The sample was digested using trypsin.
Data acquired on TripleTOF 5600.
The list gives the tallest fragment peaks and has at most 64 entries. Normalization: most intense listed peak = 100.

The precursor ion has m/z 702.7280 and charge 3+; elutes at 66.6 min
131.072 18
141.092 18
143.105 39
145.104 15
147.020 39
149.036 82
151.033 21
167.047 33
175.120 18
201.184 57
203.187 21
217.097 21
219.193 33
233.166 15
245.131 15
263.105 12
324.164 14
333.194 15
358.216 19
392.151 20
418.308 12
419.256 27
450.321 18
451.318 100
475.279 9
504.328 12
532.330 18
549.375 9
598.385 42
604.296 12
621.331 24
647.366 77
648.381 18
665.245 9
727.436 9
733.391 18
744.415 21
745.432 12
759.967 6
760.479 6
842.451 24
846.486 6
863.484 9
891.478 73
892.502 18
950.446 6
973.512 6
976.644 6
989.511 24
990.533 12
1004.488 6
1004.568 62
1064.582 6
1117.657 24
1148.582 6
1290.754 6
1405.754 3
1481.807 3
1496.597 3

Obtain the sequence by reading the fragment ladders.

Taking the precursor at m/z 702.7280 with its charge of 3+, we get a neutral mass of 2105.162 Da.

y ladder, read from the C-terminal end, beginning with water plus a proton (19.018):
y1 451.318: +432.300 = K(+304.21)
y2 598.385: +147.067 = F
y3 727.436: +129.051 = E
y4 842.451: +115.015 = D
y5 989.511: +147.060 = F
Last y ion to MH+: 1116.66 = a gap that this step does not resolve

b-ion series, N-terminus onward, starting at 1.007 (a proton):
b1 419.256: +418.249 = N with the terminal +304.21
b2 532.330: +113.074 = L/I
b3 647.366: +115.036 = D
b4 744.415: +97.049 = P
b5 891.478: +147.063 = F
b6 1004.568: +113.090 = L/I
b7 1117.657: +113.089 = L/I

Peptide: [iTRAQ8plex]-NLDPFLLFDEFK[iTRAQ8plex] | calculated mass: 2105.166 Da. Caveat: nothing in these steps tells L from I.

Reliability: firm
Assigned peaks:
b1 419.256
y1 451.318
b2 532.330
y2 598.385
b3 647.366
y3 727.436
internal PFLLFD 733.391
b4 744.415
y4 842.451
a5 863.484
b5 891.478
y5 989.511
b6 1004.568
b7 1117.657